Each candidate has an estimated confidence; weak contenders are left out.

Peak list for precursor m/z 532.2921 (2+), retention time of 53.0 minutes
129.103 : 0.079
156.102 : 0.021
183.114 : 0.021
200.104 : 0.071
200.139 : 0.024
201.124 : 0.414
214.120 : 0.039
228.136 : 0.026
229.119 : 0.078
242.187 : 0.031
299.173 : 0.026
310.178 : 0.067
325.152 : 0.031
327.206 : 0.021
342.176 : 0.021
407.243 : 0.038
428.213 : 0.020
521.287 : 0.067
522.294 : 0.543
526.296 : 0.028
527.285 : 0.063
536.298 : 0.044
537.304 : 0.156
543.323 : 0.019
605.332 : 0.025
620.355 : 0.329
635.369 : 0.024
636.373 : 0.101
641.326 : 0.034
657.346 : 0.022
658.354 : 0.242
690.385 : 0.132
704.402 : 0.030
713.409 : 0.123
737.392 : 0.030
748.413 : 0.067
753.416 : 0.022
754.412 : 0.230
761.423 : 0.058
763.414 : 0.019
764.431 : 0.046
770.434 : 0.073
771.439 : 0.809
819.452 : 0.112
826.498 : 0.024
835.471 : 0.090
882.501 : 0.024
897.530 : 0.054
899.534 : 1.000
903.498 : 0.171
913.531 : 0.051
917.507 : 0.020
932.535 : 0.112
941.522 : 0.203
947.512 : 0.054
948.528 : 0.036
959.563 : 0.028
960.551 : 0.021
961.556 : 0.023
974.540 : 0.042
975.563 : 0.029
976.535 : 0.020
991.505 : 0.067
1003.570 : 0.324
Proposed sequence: DIAQVNLKY, 99%
PTMs: none
Calculated mass: 1062.5710 Da
Error: -1.2 ppm
Explained intensity: 73%
Bonds covered: 8 of 8
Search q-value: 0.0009
Source protein: Poly [ADP-ribose] polymerase 1 (PARP1, P09874)
Measured neutral mass: 1062.570 Da
Peak labels: internal-AQ = 200.104, internal-QV-CO = 200.139, a2+ = 201.124, internal-VN = 214.120, internal-QV = 228.136, b2+ = 229.119, internal-LK = 242.187, internal-AQV = 299.173, y2+ = 310.178, internal-VNL = 327.206, internal-QVN = 342.176, z3+ = 407.243, b4+ = 428.213, z4+ = 521.287, z4+H+ = 522.294, b5+ = 527.285, y4+ = 537.304, z5+ = 620.355, y5+ = 636.373, b6+ = 641.326, c6-H+ = 657.346, c6+ = 658.354, b7-NH3+ = 737.392, z6+ = 748.413, b7+ = 754.412, y6+ = 764.431, c7-H+ = 770.434, c7+ = 771.439, z7+ = 819.452, y7+ = 835.471, b8+ = 882.501, c8+ = 899.534, z8+ = 932.535

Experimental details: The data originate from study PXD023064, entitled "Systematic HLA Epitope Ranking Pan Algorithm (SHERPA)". The sample is from Homo sapiens. Data were acquired on peptides that had not been treated with a protease. Fragmentation was carried out by EThcD, with Orbitrap Fusion Lumos as the instrument.